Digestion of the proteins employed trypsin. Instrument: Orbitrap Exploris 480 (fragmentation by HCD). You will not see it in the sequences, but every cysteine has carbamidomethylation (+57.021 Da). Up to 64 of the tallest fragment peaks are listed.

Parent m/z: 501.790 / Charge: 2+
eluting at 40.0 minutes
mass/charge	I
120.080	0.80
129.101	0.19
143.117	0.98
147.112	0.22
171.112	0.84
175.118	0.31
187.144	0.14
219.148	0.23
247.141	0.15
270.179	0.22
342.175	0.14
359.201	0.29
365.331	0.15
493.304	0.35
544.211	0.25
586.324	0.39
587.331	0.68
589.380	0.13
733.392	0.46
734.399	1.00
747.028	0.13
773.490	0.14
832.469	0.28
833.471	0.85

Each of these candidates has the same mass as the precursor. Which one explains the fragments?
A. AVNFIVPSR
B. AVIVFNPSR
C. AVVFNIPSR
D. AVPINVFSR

C, i.e. AVVFNIPSR.

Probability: 99%
Explained peaks:
120.080,imm(F)
143.117,a(2)
171.112,b(2)
175.118,y(1)
219.148,int VF-CO
247.141,int VF
270.179,b(3)
342.175,y(3)-NH3
359.201,y(3)
586.324,y(5)
733.392,y(6)
832.469,y(7)